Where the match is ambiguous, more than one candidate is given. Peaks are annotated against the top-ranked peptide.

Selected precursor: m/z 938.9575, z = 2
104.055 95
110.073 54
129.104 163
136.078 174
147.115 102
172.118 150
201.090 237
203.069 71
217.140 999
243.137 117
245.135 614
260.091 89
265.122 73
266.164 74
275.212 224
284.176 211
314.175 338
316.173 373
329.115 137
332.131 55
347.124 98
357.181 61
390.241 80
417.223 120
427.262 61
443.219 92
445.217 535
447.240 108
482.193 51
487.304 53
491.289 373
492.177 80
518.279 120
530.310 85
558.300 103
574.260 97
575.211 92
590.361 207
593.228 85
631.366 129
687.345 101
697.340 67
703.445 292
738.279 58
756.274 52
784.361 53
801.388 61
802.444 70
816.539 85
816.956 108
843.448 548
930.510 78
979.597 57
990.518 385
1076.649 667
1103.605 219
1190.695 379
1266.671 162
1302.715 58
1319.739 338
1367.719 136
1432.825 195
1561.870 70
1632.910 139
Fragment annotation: y(1) +K 147.115, y(2) +H 284.176, y(3) +Y 447.240, y(4) +A 518.279, y(5) +I 631.366, y(7) +PD 843.448, y(8) +F 990.518, y(9) +L 1103.605, y(10) +Y 1266.671, y(11) +T 1367.719, b(2) +SD 203.069, b(3) +G 260.091, b(4) +S 347.124, y(1)-H2O 129.104, y(2)-H2O 266.164, b(4)-H2O 329.115, b(5)-H2O 492.177, b(6)-H2O 593.228, internal PDIAYH 697.340, imm H 110.073, imm Y 136.078
Match: SDGSYTYLFPDIAYHK - confident
Monoisotopic mass: 1875.8679 Da
Matched intensity: 28%
Bond coverage: 13 of 15
Taxon: Brochothrix thermosphacta
Precursor neutral mass: 1875.900 Da
Order not shown by the fragments: S1-D2, P10-D11
Probably co-isolated: MIAELENPYILVTDKK [z=2] - b(2) 245.135, y(2) 275.212, b(3) 316.173, y(3) 390.241, b(4) 445.217, y(4) 491.289, b(5) 558.300, y(5) 590.361, b(6) 687.345, y(6) 703.445, b(7) 801.388, y(8) 979.597, y(9) 1076.649, y(10) 1190.695, y(11) 1319.739, y(12) 1432.825, y(13) 1561.870, y(14) 1632.910

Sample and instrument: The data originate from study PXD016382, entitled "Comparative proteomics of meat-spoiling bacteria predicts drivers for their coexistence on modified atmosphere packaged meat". Conditions of this sample: material: bacterial cells; medium: meat simulation medium; time: exponential growth phase. Digestion of the proteins employed trypsin. Spectra were acquired by HCD fragmentation; the instrument was Q Exactive HF-X.